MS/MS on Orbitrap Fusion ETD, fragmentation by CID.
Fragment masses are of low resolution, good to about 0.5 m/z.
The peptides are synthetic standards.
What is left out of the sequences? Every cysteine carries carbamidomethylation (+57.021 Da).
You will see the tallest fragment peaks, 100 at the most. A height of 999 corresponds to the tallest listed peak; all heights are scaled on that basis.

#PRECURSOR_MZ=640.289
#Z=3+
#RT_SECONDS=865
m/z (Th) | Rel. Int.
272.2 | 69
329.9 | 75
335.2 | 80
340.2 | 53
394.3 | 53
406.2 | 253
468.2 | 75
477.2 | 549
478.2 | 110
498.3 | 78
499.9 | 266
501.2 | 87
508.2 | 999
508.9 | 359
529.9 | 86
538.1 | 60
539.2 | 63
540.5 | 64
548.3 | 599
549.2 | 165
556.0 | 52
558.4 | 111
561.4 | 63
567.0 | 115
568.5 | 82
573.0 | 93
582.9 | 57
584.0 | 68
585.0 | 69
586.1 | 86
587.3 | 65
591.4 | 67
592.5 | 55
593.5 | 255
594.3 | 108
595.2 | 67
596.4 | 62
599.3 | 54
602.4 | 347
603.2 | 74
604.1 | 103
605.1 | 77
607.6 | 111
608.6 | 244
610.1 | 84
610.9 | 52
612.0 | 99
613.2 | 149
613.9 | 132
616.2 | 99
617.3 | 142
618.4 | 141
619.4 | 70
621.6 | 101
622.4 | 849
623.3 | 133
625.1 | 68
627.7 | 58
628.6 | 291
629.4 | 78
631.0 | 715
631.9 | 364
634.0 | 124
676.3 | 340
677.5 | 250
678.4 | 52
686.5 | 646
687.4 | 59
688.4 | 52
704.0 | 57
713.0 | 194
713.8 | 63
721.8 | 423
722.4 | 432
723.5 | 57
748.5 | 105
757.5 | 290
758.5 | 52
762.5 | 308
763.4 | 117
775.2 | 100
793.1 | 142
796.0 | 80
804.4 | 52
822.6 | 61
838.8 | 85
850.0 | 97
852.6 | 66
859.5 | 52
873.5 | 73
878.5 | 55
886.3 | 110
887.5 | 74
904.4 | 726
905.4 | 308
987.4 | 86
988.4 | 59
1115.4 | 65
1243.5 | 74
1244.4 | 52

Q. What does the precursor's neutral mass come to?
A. The value is 1917.845 Da, the product of (m/z − 1.00728) and 3.

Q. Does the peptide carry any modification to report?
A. No reportable modification.

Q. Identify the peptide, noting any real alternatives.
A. YGSTAHASEPGGQQAAACR, probability 99%

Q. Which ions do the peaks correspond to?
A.
y2 335.2
y3 406.2
y4 477.2
y4 M+1 478.2
b10^2+ 501.2
y10^2+ 508.2
b11^2+ 529.9
y5 548.3
y5 M+1 549.2
b12^2+ 558.4
y17^3+ 567.0
y11^2+ 573.0
y18^3+ 586.1
b6-18 599.3
y12^2+ 616.2
b6 617.3
b13^2+ 622.4
y6 676.3
b14^2+ 686.5
b15-18^2+ 713.0
b15^2+ 721.8
b16-18^2+ 748.5
b16^2+ 757.5
b8 775.2
b17^2+ 793.1
y7 804.4
y17^2+ 850.0
y18^2+ 878.5
b9-18 886.3
b9-18 M+1 887.5
b9 904.4
b9 M+1 905.4
b12 1115.4
b13 1243.5
b13 M+1 1244.4

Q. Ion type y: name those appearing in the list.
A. y2, y3, y4, y5, y6, y7, y10, y11, y12, y17 and y18.

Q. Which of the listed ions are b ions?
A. b6, b8, b9, b10, b11, b12, b13, b14, b15, b16 and b17.

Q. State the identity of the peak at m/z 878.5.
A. Assignment for m/z 878.5: y18^2+, i.e. the last 18 residues (GSTAHASEPGGQQAAACR), charge 2+.